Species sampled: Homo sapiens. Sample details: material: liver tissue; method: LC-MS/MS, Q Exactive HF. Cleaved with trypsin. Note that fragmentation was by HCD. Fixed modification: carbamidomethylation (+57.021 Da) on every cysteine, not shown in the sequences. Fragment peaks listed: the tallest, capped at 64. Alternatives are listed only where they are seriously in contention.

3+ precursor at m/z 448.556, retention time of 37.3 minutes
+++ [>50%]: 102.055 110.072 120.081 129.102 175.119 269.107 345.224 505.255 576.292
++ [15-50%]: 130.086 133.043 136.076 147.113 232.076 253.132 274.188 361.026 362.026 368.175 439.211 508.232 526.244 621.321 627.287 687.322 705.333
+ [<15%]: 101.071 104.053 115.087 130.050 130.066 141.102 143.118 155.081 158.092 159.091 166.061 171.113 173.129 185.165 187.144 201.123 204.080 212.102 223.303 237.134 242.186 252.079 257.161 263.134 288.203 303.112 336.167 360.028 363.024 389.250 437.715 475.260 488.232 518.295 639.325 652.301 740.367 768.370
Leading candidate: MHVASLEACAVR
Estimated confidence: 0.99
Formula: C55H94N18O17S2; Theoretical neutral mass: 1342.6486 Da; Explained intensity: 62%; Backbone bonds with an ion: 10 of 11; Measured neutral mass: 1342.646 Da; Residues whose order the peaks leave open: M1-H2
Ions assigned:
102.055,E immonium
104.053,M immonium
110.072,H immonium
133.043,C(cam) immonium
143.118,int VA-CO
158.092,y1-NH3
171.113,int VA
173.129,int SL-CO
175.119,y1
201.123,int SL
204.080,int AC-CO
232.076,int AC
237.134,int HV
253.132,y4 2+
257.161,y2-NH3
269.107,b2
274.188,y2
303.112,int ACA
345.224,y3
368.175,b3
439.211,b4
488.232,y4-NH3
505.255,y4
508.232,b5-H2O
526.244,b5
576.292,y5
621.321,b6-H2O
639.325,b6
687.322,y6-H2O
705.333,y6
768.370,b7